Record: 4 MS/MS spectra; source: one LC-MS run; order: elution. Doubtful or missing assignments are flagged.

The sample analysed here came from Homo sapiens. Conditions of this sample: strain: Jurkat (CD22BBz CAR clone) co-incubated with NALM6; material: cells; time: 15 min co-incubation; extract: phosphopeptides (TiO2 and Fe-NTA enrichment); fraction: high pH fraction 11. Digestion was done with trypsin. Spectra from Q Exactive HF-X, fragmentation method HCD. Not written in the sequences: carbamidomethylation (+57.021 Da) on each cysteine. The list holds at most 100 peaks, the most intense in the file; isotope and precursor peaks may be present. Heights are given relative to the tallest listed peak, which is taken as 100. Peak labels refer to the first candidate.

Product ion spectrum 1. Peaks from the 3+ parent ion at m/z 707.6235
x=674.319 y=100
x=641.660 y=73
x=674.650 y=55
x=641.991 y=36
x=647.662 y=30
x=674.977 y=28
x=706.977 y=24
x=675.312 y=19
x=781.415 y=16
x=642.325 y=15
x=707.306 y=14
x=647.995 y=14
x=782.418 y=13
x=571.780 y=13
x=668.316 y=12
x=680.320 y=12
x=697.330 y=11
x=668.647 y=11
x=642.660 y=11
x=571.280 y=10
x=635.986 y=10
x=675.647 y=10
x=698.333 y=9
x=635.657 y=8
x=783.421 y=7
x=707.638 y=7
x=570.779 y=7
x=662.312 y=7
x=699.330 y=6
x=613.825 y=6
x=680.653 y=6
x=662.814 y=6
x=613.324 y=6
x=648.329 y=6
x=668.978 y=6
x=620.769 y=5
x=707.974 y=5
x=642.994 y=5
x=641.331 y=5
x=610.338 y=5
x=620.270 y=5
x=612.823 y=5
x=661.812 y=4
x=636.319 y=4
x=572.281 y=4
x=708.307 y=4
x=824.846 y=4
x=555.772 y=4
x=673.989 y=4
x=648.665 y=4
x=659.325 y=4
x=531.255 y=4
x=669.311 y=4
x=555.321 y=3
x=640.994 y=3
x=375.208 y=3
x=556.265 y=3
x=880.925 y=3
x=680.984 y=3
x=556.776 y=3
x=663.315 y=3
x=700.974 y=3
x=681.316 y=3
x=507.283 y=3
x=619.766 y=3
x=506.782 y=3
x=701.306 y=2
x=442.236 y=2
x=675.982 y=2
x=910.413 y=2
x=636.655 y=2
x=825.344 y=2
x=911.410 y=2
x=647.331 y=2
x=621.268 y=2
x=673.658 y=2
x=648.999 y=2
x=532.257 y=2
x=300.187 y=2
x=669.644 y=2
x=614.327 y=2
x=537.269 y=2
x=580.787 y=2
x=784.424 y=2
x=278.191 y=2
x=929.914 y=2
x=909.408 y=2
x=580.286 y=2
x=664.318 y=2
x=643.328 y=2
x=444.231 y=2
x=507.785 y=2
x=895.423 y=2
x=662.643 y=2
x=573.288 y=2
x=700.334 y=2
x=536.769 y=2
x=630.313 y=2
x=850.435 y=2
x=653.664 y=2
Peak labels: no assignments
Best candidate: unassigned

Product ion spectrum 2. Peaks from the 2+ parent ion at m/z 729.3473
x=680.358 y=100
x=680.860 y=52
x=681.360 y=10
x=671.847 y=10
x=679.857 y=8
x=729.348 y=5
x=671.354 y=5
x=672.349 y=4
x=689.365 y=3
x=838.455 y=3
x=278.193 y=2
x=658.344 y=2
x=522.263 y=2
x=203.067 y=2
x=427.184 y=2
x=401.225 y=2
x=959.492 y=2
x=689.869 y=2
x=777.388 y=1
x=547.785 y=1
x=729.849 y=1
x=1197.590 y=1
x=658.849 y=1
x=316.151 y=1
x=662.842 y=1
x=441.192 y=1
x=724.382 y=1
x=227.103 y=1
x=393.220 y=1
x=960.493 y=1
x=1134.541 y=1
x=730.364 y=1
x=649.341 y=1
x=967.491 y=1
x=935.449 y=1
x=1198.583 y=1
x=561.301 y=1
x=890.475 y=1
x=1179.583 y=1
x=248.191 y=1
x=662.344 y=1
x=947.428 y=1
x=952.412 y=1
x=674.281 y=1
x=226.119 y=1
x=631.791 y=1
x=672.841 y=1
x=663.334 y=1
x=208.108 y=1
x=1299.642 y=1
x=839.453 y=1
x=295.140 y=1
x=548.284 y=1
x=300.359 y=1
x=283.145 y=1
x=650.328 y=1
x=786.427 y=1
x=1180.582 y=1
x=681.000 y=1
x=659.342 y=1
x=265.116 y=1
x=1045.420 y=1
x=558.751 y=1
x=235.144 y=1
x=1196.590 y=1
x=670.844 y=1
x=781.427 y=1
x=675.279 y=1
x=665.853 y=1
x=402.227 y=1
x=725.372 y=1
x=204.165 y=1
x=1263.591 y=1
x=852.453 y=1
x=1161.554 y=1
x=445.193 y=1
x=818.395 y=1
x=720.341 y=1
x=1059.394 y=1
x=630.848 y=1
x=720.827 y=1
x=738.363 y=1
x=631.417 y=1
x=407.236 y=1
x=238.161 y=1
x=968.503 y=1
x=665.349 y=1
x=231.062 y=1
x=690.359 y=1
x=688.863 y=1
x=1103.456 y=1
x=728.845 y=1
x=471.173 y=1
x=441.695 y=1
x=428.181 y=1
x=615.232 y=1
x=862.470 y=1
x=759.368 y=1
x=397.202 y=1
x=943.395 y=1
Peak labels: 238.16 y2 +GR(+6), 401.23 y3 +Y, 393.22 b3 +R(+6)TE, 522.26 b4 +E, 777.39 b7 +GPT, 890.48 b8 +L, 781.43 y7-H3PO4, 838.46 y8-H3PO4, 967.49 y9-H3PO4, 1197.59 y11-H3PO4, 759.37 b7-H2O, 959.49 b9-H3PO4, 1179.58 b11-H3PO4, 862.47 a8, 680.36 parent-H3PO4²⁺, 720.34 parent-H2O²⁺, 720.83 parent-NH3²⁺, 729.35 parent²⁺, 402.23 y3+i, 680.86 parent-H3PO4²⁺+i, 681.36 parent-H3PO4²⁺+2i, 729.85 parent²⁺+i, 839.45 y8-H3PO4+i, 960.49 b9-H3PO4+i, 1180.58 b11-H3PO4+i, 1198.58 y11-H3PO4+i
Best candidate: R(+6)TEEGPTLS(ph)YGR(+6)
Chance of being right: 85%
Modifications: a heavy SILAC label on R1, phosphorylation on S9 and a heavy SILAC label on R12
Calculated monoisotopic mass: 1456.6750 Da
Matched intensity: 71%
Protein: Matrin-3 (MATR3, P43243)
Taxon: Homo sapiens

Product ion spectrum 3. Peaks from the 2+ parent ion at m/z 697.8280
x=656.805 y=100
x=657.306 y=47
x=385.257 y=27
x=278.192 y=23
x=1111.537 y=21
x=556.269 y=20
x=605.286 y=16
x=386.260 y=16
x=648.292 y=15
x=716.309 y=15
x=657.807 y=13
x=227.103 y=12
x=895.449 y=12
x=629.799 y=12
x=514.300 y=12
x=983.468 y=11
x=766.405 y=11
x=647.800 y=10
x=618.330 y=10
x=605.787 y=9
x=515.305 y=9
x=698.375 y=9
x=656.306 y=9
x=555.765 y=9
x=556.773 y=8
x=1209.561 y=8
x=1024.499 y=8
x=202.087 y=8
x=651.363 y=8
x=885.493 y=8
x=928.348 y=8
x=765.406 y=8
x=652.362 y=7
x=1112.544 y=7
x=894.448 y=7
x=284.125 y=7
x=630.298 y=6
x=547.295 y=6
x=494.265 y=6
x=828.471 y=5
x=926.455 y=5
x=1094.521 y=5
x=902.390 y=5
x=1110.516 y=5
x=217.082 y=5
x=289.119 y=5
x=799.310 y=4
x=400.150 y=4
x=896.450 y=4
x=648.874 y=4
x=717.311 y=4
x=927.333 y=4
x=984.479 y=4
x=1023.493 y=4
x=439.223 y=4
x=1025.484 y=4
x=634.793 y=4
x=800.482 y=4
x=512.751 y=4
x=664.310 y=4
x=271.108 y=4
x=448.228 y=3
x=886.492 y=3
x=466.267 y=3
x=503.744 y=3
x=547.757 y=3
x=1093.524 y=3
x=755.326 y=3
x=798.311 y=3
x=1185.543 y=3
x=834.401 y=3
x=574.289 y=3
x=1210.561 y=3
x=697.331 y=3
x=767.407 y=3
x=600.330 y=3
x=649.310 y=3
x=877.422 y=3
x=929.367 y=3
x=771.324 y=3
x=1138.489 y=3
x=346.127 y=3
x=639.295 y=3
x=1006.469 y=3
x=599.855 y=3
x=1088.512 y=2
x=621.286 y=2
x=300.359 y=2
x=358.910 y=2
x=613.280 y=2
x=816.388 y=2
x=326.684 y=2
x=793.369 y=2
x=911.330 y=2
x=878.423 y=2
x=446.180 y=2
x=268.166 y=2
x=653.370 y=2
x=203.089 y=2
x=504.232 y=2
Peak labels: 278.19 y2 +PR(+6), 716.31 y6, 926.46 y8 +PL, 983.47 y9 +G, 1209.56 y11 +PE, 605.29 y11²⁺, 618.33 y6-H3PO4, 828.47 y8-H3PO4, 885.49 y9-H3PO4, 547.76 y10-H2O²⁺, 605.79 y11²⁺+i, 717.31 y6+i, 886.49 y9-H3PO4+i, 984.48 y9+i, 1210.56 y11+i
Best candidate: GQPEGPLPSSS(ph)PR(+6)
Chance of being right: 50%
Lower-ranked matches: GQPEGPLPS(ph)SSPR(+6) - 10%; GQPEGPLPSS(ph)SPR(+6) - 5%
Same sequence; the site is what is uncertain.

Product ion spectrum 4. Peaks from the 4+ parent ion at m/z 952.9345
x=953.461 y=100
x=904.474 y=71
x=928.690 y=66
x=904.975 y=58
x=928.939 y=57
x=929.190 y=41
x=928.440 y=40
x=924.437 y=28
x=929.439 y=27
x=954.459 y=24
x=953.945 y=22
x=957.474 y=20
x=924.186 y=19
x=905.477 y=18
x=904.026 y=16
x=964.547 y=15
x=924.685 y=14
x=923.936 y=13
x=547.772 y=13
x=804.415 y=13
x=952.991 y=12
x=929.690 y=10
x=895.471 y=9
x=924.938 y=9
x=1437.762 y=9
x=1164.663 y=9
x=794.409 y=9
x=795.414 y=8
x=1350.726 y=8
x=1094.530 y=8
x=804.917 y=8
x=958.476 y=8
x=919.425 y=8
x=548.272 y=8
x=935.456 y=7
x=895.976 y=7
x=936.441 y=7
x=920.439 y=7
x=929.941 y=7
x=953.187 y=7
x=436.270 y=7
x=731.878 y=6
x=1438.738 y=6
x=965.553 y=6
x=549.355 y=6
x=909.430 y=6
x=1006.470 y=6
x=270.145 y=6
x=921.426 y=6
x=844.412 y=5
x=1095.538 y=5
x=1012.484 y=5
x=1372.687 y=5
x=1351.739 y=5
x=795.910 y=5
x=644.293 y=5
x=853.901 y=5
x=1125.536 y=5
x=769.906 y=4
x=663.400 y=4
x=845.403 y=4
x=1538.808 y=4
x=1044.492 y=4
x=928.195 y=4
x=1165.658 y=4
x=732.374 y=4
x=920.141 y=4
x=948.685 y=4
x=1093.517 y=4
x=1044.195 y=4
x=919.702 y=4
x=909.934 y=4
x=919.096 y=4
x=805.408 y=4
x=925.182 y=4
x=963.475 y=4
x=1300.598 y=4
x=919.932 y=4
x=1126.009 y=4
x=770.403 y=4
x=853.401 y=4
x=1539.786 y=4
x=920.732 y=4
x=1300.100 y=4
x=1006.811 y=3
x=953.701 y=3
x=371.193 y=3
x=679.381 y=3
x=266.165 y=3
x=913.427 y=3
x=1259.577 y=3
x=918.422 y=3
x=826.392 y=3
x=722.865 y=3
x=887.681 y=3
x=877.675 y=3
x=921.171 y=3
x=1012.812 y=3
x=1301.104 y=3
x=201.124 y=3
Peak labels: 679.38 y6, 794.41 y7 +D, 957.47 y8 +Y, 1094.53 y9 +H, 547.77 y9²⁺, 731.88 y13-H3PO4²⁺, 853.90 y15-H3PO4²⁺, 918.42 y16-H3PO4²⁺, 928.44 parent-H3PO4⁴⁺, 948.69 parent-NH3⁴⁺, 548.27 y9²⁺+i, 732.37 y13-H3PO4²⁺+i, 795.41 y7+i, 928.69 parent-H3PO4⁴⁺+i, 928.94 parent-H3PO4⁴⁺+2i, 929.19 parent-H3PO4⁴⁺+3i, 958.48 y8+i, 1095.54 y9+i
Best candidate: FGTEELFK(+4)DENEGENK(+4)EEDSS(ph)VIHYDNEAIAR(+6)
Chance of being right: 50%
Lower-ranked matches: FGTEELFK(+4)DENEGENK(+4)EEDS(ph)SVIHYDNEAIAR(+6) - 40%
Same sequence; the site is what is uncertain.
Protein: Chromodomain-helicase-DNA-binding protein 3 (CHD3, Q12873)
Taxon: Homo sapiens